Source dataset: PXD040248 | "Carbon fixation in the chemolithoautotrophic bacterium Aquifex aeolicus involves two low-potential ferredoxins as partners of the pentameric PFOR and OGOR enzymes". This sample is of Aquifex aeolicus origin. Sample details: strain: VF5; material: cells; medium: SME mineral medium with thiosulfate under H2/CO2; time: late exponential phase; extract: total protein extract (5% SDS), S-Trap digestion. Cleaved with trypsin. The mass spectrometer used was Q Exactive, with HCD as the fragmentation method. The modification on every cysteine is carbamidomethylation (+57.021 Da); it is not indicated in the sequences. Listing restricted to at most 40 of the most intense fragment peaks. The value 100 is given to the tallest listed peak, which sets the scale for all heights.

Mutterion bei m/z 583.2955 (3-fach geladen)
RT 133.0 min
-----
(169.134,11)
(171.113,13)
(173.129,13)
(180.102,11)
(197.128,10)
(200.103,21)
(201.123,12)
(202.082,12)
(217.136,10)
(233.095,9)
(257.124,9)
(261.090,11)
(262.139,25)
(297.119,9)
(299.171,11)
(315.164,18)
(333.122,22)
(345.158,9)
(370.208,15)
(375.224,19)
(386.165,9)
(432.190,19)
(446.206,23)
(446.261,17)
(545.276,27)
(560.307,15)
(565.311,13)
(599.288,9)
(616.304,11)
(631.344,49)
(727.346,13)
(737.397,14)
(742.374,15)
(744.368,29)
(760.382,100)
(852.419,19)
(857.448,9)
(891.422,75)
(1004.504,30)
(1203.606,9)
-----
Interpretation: ISNMVAQLMEANALDK
Match confidence: 99%
PTMs: none | Formula: C73H126N20O25S2 | Calculated mass: 1746.8644 Da | Backbone bonds with an ion: 13 of 15 | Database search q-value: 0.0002 | Protein: Pyruvate carboxylase c-terminal domain (pycA, O67484) | Species: Aquifex aeolicus | Neutral mass: 1746.865 Da | Cleavage: one end was not made by the enzyme | Residues whose order the peaks leave open: I1-S2, D15-K16
Marked peaks:
y_7: 760.382
y_8: 891.422
y_6: 631.344
y_9: 1004.504
b_7: 744.368
b_5: 545.276
y_2: 262.139
b_4: 446.206
int SNM: 333.122
int AQ: 200.103
int SNMV: 432.190
y_3: 375.224
b_3: 315.164
y_4: 446.261
y_5: 560.307
y_7-H2O: 742.374
int ANAL: 370.208
b_7-NH3: 727.346
a_2: 173.129
int VA: 171.113
int SN: 202.082
b_2: 201.123
int ME: 261.090
int VAQ: 299.171
b_6: 616.304
int ME-CO: 233.095
int ANA: 257.124
b_8: 857.448
y_11: 1203.606
int EANA: 386.165
int NMV: 345.158
b_6-NH3: 599.288